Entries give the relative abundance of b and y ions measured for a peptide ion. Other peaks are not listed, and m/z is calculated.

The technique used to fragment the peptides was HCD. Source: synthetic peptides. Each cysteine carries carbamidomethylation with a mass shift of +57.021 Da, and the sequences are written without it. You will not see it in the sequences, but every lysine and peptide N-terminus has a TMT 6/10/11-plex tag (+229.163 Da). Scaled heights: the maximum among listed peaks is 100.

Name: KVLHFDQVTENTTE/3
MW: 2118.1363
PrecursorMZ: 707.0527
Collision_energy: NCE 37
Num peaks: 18
148.060 15 y1+
249.108 20 y2+
294.218 2 b1++
343.752 6 b2++
400.294 13 b3++
468.823 46 b4++
542.358 15 b5++
587.428 8 b1+
599.871 100 b6++
663.900 73 b7++
686.497 6 b2+
713.435 20 b8++
763.958 5 b9++
799.581 9 b3+
828.480 5 b10++
885.501 3 b11++
936.639 3 b4+
1198.735 2 b6+

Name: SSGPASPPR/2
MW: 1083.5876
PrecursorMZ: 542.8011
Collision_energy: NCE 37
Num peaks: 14
175.119 38 y1+
272.172 9 y2+
317.202 17 b1+
369.224 25 y3+
404.234 8 b2+
456.257 8 y4+
461.256 25 b3+
527.294 4 y5+
624.346 12 y6+
629.346 48 b5+
681.368 16 y7+
716.378 100 b6+
768.400 29 y8+
910.483 13 b8+

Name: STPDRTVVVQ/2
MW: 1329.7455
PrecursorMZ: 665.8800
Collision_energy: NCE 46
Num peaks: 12
147.076 64 y1+
246.145 24 y2+
317.202 47 b1+
393.719 38 b5++
418.250 100 b2+
444.243 17 b6++
493.777 13 b7++
543.311 12 b8++
630.330 81 b4+
701.430 59 y6+
913.510 26 y8+
986.547 14 b7+

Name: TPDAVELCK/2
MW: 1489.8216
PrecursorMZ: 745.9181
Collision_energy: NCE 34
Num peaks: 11
331.218 100 b1+
376.276 36 y1+
536.306 18 y2+
543.298 61 b3+
614.335 12 b4+
649.390 24 y3+
778.433 33 y4+
842.446 15 b6+
877.501 16 y5+
948.539 61 y6+
1160.618 81 y8+

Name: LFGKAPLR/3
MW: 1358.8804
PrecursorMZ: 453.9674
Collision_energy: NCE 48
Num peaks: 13
175.119 100 y1+
288.203 3 y2+
343.254 42 b1+
385.256 22 y3+
435.790 3 y6++
452.805 64 b4++
456.293 11 y4+
488.323 16 b5++
490.323 15 b2+
509.324 5 y7++
547.344 10 b3+
870.572 2 y6+
1017.641 2 y7+

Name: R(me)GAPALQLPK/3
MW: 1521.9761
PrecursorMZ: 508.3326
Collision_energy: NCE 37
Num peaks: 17
237.168 21 y2++
313.203 2 b4++
348.721 15 b5++
376.276 21 y1+
400.287 1 b1+
405.263 19 b6++
414.281 3 y5++
469.293 66 b7++
473.328 100 y2+
525.835 4 b8++
528.346 2 b3+
586.413 11 y3+
696.435 14 b5+
714.471 3 y4+
809.519 20 b6+
937.578 15 b7+
1050.662 2 b8+

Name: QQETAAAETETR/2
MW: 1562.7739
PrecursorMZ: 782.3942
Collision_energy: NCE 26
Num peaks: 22
175.119 22 y1+
276.167 100 y2+
358.229 39 b1+
405.209 2 y3+
486.287 16 b2+
506.257 41 y4+
615.330 26 b3+
635.299 3 y5+
706.337 9 y6+
716.378 8 b4+
777.374 9 y7+
787.415 15 b5+
848.411 11 y8+
858.452 21 b6+
929.489 15 b7+
949.458 21 y9+
1058.532 36 b8+
1078.501 14 y10+
1159.579 7 b9+
1206.560 28 y11+
1288.622 47 b10+
1389.670 7 b11+

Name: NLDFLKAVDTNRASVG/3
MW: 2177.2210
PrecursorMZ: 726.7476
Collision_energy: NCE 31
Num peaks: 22
175.108 5 y2+
262.140 2 y3+
344.213 18 b1+
457.297 9 b2+
489.278 2 y5+
572.324 60 b3+
595.371 35 b6++
630.889 24 b7++
673.883 10 y11++
680.424 28 b8++
704.369 69 y7+
719.393 7 b4+
730.425 5 y12++
737.937 100 b9++
788.461 6 b10++
803.959 56 y13++
819.396 9 y8+
832.477 5 b5+
845.482 6 b11++
861.473 8 y14++
918.015 7 y15++
989.501 9 y10+

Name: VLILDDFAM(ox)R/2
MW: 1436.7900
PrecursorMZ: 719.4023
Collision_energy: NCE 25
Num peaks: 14
175.119 26 y1+
329.239 61 b1+
442.323 31 b2+
540.260 100 y4+
555.407 37 b3+
655.287 66 y5+
668.491 19 b4+
770.314 10 y6+
783.518 79 b5+
883.398 16 y7+
898.545 100 b6+
996.482 15 y8+
1109.566 32 y9+
1116.650 13 b8+

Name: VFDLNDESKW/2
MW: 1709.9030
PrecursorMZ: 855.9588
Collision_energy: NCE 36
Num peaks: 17
329.239 53 b1+
476.307 17 b2+
562.355 18 y2+
591.334 100 b3+
649.387 29 y3+
704.418 15 b4+
753.914 16 b9++
778.430 38 y4+
818.461 14 b5+
893.457 14 y5+
933.488 44 b6+
1007.500 19 y6+
1062.531 17 b7+
1120.584 38 y7+
1149.562 11 b8+
1235.611 14 y8+
1382.679 30 y9+